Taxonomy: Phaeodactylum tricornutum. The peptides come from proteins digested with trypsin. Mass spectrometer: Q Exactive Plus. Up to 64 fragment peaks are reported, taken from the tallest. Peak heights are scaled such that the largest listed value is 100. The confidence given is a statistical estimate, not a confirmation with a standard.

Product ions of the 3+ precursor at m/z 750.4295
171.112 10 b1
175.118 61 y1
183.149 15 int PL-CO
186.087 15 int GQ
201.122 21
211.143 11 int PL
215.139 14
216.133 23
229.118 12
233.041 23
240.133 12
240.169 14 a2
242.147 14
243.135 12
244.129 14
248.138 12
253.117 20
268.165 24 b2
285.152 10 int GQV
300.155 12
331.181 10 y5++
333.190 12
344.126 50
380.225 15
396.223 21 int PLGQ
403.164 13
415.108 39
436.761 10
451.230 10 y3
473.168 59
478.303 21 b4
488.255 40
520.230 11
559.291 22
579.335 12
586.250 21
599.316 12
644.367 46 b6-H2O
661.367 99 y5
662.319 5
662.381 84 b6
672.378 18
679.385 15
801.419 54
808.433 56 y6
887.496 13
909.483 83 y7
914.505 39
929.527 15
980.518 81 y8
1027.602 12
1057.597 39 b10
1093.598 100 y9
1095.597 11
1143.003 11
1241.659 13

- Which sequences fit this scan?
  [Carbamidomethyl]-IPPLPSPLGQVLATFPLFER, probable

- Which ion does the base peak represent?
  That's y9 at m/z 1093.598, in other words the last 9 residues (LATFPLFER), charge 1+.

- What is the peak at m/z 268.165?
  m/z 268.165 is assigned as b2, that is, the first 2 residues (IP), charge 1+.